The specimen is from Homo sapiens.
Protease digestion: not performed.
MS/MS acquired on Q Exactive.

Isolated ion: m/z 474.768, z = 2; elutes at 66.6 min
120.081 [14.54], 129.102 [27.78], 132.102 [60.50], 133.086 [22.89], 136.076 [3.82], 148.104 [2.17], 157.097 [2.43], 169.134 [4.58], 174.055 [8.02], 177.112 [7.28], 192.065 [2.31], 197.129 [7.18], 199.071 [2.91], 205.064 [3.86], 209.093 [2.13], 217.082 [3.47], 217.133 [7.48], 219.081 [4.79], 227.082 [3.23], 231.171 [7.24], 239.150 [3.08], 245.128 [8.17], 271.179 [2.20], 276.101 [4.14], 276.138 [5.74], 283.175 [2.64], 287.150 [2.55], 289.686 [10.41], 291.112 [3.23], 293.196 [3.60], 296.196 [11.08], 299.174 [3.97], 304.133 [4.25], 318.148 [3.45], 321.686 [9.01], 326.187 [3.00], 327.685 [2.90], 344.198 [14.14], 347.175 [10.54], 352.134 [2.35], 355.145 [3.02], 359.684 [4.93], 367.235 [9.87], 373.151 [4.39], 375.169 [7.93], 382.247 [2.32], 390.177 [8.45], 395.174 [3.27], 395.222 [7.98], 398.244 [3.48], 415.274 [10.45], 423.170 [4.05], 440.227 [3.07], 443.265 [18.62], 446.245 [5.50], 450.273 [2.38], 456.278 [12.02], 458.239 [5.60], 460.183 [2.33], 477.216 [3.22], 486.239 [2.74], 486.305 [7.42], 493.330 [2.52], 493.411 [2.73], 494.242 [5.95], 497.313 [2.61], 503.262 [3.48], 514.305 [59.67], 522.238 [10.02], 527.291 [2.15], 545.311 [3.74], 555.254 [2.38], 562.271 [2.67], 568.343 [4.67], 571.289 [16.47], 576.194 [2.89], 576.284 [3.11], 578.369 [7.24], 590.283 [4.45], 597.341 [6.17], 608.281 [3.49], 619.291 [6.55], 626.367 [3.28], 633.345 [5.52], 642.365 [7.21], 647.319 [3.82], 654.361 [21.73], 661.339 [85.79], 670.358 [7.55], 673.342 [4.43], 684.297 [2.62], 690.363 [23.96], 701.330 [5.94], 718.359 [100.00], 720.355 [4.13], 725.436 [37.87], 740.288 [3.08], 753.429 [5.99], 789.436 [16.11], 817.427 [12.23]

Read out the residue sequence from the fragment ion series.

The neutral mass of the precursor (m/z 474.768, 2+) is 947.521 Da.

From a start of one proton (1.007), the b ions read from the N-terminal end:
b2 245.128: +244.121 = a gap that fits F + P, or L/I + M (order open)
b3 344.198: +99.070 = V
b4 443.265: +99.067 = V
b5 514.305: +71.040 = A
b6 661.339: +147.034 = M(+15.99)
b7 718.359: +57.020 = G
b8 817.427: +99.068 = V
From the final b ion to the full peptide (MH+, water subtracted): 113.09 = L/I

Putting the steps together: [244.121 Da]VVAM(ox)GVL. This is not a full sequence. I and L are not distinguished.

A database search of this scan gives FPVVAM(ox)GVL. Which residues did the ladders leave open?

244.121 = FP (calculated 244.121)
Whole peptide: calculated 947.515 Da, measured 947.521.

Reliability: 0.98
Assigned peaks: {"y1": 132.10, "y2": 231.17, "b2": 245.13, "b3": 344.20, "b4": 443.27, "b5": 514.31, "b6": 661.34, "b7": 718.36, "b8": 817.43, "b3-H2O": 326.19, "b6-CH4SO": 597.34, "b7-CH4SO": 654.36, "b8-CH4SO": 753.43, "a2": 217.13, "a5": 486.31, "a6": 633.35, "a7": 690.36, "a8": 789.44, "internal GV-CO": 129.10, "internal GV": 157.10, "internal PV-CO": 169.13, "internal PV": 197.13, "internal M(ox)G": 205.06, "internal AM(ox)": 219.08, "internal AM(ox)G": 276.10, "internal PVV": 296.20, "internal M(ox)GV": 304.13, "internal VAM(ox)": 318.15, "internal PVVA": 367.24, "internal VAM(ox)G": 375.17, "internal PVVAM(ox)G": 571.29, "F immonium": 120.08}